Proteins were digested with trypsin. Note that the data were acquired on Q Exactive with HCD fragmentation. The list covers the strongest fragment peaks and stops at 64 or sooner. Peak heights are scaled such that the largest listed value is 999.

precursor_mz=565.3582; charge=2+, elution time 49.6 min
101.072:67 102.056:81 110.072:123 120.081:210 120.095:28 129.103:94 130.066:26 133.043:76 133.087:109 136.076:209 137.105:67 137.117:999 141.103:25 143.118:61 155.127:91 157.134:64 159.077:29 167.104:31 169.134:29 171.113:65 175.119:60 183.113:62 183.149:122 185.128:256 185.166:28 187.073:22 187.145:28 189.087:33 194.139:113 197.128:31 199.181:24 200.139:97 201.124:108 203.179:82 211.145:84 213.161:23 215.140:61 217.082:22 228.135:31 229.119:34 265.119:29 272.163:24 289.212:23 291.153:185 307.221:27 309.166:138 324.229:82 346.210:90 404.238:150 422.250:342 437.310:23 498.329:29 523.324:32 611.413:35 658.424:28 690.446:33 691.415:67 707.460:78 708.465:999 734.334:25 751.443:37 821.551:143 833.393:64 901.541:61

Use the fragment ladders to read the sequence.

For the precursor at m/z 565.3582 in charge state 2+, the neutral mass is 1128.702 Da.

y-ion ladder, read starting at the C-terminus, from H2O plus a proton (19.018):
y1 185.128: +166.110 = R(+10.01)
y2 272.163: +87.035 = S
y4 498.329: +226.166 = a mass that would fit L/I + L/I
y5 611.413: +113.084 = L/I
y6 708.465: +97.052 = P
y7 821.551: +113.086 = L/I
From the final y ion to the whole peptide (MH+): 308.16 = a gap, not read here

b ladder, read from the N-terminal end, beginning with a proton (1.007):
b? 309.166: +308.159 = a gap, not read here
b? 422.250: +113.084 = L/I

So far the sequence reads {308.159}LPL{226.166}SR(+10.01), with masses in place of the unread parts. L is written for L/I.

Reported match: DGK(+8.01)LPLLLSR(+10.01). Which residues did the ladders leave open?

- DGK(+8.01): calculated 308.158, observed 308.159
- LL: calculated 226.168, observed 226.166
Peptide mass: 1128.699 Da (calculated).

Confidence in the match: 0.99
Fragment matches: 708.465 y6 | 422.250 b4 | 185.128 y1 | 291.153 b3-H2O | 404.238 b4-H2O | 821.551 y7 | 309.166 b3 | 324.229 int. LPL | 611.413 y5 | 498.329 y4 | 307.221 int. GK(+8.01)L | 272.163 y2